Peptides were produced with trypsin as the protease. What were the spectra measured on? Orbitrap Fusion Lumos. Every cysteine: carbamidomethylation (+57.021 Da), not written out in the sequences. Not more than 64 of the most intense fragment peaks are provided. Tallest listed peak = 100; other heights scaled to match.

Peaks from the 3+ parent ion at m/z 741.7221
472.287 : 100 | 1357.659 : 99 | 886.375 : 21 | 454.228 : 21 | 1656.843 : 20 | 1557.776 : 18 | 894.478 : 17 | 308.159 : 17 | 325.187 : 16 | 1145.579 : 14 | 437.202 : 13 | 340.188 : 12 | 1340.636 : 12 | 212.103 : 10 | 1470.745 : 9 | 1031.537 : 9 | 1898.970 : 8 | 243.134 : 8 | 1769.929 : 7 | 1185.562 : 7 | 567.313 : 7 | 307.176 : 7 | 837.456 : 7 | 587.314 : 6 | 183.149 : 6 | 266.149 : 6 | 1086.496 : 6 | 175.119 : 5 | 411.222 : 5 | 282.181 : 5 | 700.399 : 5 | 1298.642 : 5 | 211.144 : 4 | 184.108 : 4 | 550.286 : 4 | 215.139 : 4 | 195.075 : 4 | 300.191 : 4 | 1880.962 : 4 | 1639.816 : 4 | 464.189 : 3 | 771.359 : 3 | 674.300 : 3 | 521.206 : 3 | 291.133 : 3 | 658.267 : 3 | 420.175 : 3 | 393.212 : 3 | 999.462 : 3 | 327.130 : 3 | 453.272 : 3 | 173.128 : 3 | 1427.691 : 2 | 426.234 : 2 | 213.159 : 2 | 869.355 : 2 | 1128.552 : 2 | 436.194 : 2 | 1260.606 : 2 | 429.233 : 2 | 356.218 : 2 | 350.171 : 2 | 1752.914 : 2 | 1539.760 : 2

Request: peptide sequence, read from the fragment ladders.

The neutral mass of the precursor (m/z 741.7221, 3+) is 2222.144 Da.

From the C-terminus, the y series, with water plus one proton (19.018) as its origin:
y1 175.119: +156.101 = R
y(n) 472.287: +297.168 = a gap, left open
y(n) 587.314: +115.027 = D
y(n) 700.399: +113.085 = L/I
y(n) 837.456: +137.057 = H
y(n) 894.478: +57.022 = G
y(n) 1031.537: +137.059 = H
y(n) 1145.579: +114.042 = N
y(n) 1260.606: +115.027 = D
y(n) 1357.659: +97.053 = P
y(n) 1470.745: +113.086 = L/I
y(n) 1557.776: +87.031 = S
y(n) 1656.843: +99.067 = V
y(n) 1769.929: +113.086 = L/I
y(n) 1898.970: +129.041 = E
Spacing between the final y ion and MH+: 324.18 = a gap, left open

For the b series, read from the N-terminus and start from a proton (1.007):
b2 212.103: +211.096 = possibly N + P (order not shown)
b3 325.187: +113.084 = L/I
b4 454.228: +129.041 = E
b5 567.313: +113.085 = L/I

These steps get as far as <211.096>LELVSLPDNHGHLD<297.168>R, leaving the gaps open. Mass does not tell L from I, so L stands for either.

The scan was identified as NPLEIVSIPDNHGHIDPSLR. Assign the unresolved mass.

NP accounts for the 211.096 gap (calc. 211.096).
PSL accounts for the 297.168 gap (calc. 297.169).
Peptide mass: 2222.144 Da (calculated).

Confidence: 99%
Identified fragments:
175.119,y(1)
472.287,y(4)
587.314,y(5)
700.399,y(6)
837.456,y(7)
894.478,y(8)
1031.537,y(9)
1145.579,y(10)
1260.606,y(11)
1357.659,y(12)
1470.745,y(13)
1557.776,y(14)
1656.843,y(15)
1769.929,y(16)
1898.970,y(17)
212.103,b(2)
325.187,b(3)
454.228,b(4)
567.313,b(5)
1128.552,y(10)-NH3
1340.636,y(12)-NH3
1539.760,y(14)-H2O
1639.816,y(15)-NH3
1752.914,y(16)-NH3
1880.962,y(17)-H2O
195.075,b(2)-NH3
307.176,b(3)-H2O
308.159,b(3)-NH3
437.202,b(4)-NH3
550.286,b(5)-NH3
184.108,a(2)
426.234,a(4)
183.149,PL-CO internal
211.144,PL internal
213.159,IV internal
215.139,LE-CO internal
243.134,LE internal
282.181,IVS-H2O internal
300.191,IVS internal
327.130,PDN internal
340.188,PLE internal
356.218,LEI internal
429.233,EIVS internal
453.272,PLEI internal
464.189,PDNH internal
521.206,PDNHG internal
658.267,PDNHGH internal